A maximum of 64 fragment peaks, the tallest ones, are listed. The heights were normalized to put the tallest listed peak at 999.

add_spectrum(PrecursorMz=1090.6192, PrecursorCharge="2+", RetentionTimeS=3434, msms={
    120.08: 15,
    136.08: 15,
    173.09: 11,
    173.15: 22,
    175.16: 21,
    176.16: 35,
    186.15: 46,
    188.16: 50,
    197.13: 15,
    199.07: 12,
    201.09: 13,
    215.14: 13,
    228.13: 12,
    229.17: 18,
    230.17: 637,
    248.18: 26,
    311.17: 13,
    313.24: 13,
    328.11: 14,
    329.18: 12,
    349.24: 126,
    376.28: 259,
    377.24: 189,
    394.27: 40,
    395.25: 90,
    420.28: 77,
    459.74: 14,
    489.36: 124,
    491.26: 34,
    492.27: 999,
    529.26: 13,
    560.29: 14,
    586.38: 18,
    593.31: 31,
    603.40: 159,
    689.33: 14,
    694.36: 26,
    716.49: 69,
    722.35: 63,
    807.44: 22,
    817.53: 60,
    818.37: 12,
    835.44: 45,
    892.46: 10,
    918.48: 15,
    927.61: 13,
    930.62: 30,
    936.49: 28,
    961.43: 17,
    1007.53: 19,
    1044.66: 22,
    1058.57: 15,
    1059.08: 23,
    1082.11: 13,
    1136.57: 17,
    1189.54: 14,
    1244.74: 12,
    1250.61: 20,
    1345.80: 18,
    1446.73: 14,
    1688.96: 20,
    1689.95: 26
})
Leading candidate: [TMT6plex]-FN[Deamidated]TEITAENLTINLK[TMT6plex]
ID confidence: 99%
Competing matches: none in contention
Modifications: a TMT 6/10/11-plex tag on the N-terminus, deamidation on N2 and a TMT 6/10/11-plex tag on K15
Formula: C92[13C]8H164N20[15N]2O31
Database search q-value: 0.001
Taxon: Mus musculus
Precursor neutral mass: 2179.224 Da
Fragment annotation:
492.27 → b(2)
230.17 → whole tag
376.28 → y(1)
377.24 → b(1)
603.40 → y(3)
349.24 → a(1)
489.36 → y(2)
716.49 → y(4)
722.35 → b(4)
817.53 → y(5)
835.44 → b(5)
593.31 → b(3)
930.62 → y(6)
936.49 → b(6)
694.36 → a(4)
1689.95 → y(13) 13C
1044.66 → y(7)
807.44 → a(5)
1250.61 → b(9)
1688.96 → y(13)
1007.53 → b(7)
586.38 → y(3)-NH3
1345.80 → y(10)
1136.57 → b(8)
918.48 → b(6)-H2O
120.08 → Imm-F
197.13 → int(IT-H2O)
1446.73 → b(11)-H2O
311.17 → int(NLT-H2O)
1082.11 → precursor-NH3^2+
201.09 → int(AE)
215.14 → int(IT)
1244.74 → y(9)
329.18 → int(NLT)
228.13 → int(NL)
173.09 → int(TA)

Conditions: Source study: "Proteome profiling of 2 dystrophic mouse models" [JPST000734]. The origin of the sample is Mus musculus. Conditions of this sample: strain: C57BL/6 background; material: tibialis anterior muscle; health: mixed: healthy and Duchenne muscular dystrophy models; time: 80 weeks of age; multiplexed genotypes: wild type, mdx, mdx52 (3 mice each); fraction: IEF fraction 14. Proteins were cut into peptides with trypsin. Instrument: Q Exactive, HCD.